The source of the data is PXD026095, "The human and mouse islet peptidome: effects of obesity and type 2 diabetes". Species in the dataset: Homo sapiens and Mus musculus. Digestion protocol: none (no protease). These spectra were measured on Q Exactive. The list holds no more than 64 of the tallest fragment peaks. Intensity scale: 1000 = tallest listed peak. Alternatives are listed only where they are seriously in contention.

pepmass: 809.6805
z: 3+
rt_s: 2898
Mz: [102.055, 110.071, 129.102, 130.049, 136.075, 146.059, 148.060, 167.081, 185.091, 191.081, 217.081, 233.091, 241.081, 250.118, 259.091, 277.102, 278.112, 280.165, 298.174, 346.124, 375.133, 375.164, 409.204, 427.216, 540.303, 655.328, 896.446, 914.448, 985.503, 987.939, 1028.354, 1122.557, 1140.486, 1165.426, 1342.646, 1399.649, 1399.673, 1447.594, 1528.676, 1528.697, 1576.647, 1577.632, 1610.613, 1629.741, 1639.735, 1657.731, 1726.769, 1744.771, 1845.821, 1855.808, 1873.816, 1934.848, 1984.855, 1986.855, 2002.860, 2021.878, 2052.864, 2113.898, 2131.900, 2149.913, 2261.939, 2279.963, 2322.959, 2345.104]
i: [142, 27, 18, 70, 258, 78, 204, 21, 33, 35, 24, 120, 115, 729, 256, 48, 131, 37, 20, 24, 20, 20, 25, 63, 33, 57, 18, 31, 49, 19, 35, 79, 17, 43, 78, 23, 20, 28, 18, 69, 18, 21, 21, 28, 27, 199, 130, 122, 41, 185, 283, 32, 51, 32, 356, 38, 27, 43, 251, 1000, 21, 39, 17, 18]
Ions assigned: 102.055 Imm-E, 110.071 Imm-H, 130.049 y1-H2O, 136.075 Imm-Y, 148.060 y1, 167.081 internal PS-H2O, 185.091 internal PS, 217.081 internal ES, 250.118 a2, 259.091 y2-H2O, 277.102 y2, 278.112 b2, 280.165 internal PSL-H2O, 298.174 internal PSL, 346.124 internal EES, 375.164 b3, 427.216 internal PSLE, 540.303 internal PSLEL, 655.328 internal PSLELD, 1140.486 b20^2, 1165.426 y10, 1399.673 b12, 1610.613 y14, 1934.848 b17, 2021.878 b18, 2052.864 y18, 2131.900 y19-H2O, 2149.913 y19, 2261.939 b20-H2O, 2279.963 b20
Candidate sequences:
#1 NYPSLELDKMAHGYGEESEEE: probable
Mods: none
Calculated monoisotopic mass: 2426.0220 Da
Explained intensity: 60%
Source protein: Secretogranin-1 (CHGB, P05060)
Precursor neutral mass: 2426.020 Da
Order taken from the database: N1-Y2, S4-L7, D8-A11, G13-E17